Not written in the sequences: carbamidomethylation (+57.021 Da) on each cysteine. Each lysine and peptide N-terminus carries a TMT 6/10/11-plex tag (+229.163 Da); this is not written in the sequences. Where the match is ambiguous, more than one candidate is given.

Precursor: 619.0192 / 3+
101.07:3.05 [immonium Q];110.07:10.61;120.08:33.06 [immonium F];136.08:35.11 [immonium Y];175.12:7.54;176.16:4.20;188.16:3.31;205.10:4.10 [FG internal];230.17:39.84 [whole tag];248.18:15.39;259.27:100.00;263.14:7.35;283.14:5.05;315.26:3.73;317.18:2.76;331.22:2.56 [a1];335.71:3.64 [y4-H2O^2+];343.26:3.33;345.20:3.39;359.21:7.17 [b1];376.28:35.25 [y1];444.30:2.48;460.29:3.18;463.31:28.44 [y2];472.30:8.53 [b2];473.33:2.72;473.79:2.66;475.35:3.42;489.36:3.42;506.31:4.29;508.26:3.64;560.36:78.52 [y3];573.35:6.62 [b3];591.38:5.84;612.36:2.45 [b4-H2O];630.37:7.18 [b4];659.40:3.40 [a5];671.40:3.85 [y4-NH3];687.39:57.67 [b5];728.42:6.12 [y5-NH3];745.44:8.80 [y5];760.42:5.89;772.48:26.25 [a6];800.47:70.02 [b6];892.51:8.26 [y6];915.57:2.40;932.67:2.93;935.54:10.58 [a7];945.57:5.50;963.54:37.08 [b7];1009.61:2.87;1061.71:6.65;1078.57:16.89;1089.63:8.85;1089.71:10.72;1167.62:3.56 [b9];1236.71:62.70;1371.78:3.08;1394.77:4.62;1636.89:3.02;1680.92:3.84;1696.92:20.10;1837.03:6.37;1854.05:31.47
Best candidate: ELTGGLYFGQPSK (almost certain, 99%)
Modified residues: only the fixed ones | Calculated mass: 1854.0293 Da | Share of listed intensity explained: 57% | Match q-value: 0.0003 | Protein match: 3-isopropylmalate dehydrogenase (leuB, P05645) | Residues: 135-147 | Species: Bacillus subtilis | Measured neutral mass: 1854.036 Da | Stretches of unproven order: none

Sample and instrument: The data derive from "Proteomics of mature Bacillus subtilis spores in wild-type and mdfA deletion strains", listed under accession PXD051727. organism=Bacillus subtilis PY79. Sample details: strain: PY79; material: mature spores; extract: high pH reversed-phase peptide fraction; fraction: 5. Protease for the digest: trypsin. Acquisition instrument: Orbitrap Fusion.